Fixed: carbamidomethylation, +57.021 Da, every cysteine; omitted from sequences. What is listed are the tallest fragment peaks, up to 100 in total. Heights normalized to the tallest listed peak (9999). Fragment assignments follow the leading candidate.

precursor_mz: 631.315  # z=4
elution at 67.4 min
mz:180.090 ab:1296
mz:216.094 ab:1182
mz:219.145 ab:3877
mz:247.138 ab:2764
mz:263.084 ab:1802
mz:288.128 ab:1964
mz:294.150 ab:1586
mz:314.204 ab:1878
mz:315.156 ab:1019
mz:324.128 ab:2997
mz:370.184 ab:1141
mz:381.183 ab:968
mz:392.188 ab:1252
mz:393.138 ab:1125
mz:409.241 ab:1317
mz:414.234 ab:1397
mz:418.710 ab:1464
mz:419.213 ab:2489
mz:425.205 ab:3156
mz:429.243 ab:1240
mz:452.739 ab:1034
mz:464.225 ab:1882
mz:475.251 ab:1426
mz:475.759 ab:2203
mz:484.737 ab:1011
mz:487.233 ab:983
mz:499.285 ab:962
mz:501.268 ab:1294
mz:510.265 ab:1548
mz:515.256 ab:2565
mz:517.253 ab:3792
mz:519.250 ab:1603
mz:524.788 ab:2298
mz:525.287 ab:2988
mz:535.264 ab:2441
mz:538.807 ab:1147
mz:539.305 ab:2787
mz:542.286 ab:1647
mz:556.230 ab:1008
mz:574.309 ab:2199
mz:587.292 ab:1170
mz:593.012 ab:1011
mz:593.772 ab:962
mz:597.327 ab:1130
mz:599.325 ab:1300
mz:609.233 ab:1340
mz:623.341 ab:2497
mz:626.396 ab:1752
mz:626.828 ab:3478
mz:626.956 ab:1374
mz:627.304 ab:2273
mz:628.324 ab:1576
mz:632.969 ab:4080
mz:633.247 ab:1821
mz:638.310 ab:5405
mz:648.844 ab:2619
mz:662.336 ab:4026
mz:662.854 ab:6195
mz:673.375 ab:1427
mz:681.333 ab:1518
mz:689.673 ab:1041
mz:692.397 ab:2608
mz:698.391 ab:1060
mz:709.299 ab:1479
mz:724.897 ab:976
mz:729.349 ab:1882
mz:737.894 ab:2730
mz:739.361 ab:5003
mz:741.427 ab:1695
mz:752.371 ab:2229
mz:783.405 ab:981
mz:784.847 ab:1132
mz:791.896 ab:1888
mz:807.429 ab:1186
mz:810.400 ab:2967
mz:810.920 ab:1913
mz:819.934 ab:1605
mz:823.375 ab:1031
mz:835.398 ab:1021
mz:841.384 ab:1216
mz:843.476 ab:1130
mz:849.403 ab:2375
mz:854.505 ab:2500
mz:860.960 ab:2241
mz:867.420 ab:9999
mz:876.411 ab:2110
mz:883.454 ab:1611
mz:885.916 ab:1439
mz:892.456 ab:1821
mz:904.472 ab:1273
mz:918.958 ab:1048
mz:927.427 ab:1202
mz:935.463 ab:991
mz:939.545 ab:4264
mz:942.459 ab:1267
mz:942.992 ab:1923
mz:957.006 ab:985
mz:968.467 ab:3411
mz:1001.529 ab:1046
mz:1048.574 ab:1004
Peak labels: {"692.397": "y6", "807.429": "y7", "904.472": "y8", "452.739": "y8²⁺", "1001.529": "y9", "501.268": "y9²⁺", "784.847": "y16²⁺", "841.384": "y17²⁺", "927.427": "y19²⁺"}
Putative peptide: ATAVIAAATALGGEGGATPPDPLTAYK with a calcium ion in place of two protons (+37.947 Da) (unlocalised)
How sure: weak, 40%
Also possible: anything else (weak, 60%)

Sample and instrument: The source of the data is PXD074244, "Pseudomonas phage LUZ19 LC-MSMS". Sample organism: Pseudomonas phage LUZ19. SDT buffer lysis (SDS, DTT, 95°C), FASP trypsin digestion; nanoLC on Acclaim PepMap C18 (100 min gradient) with Impact II QTOF, CaptiveSpray nanoBooster, data-dependent CID MS/MS. Proteins were subjected to digestion with trypsin. Analysis was carried out on impact II.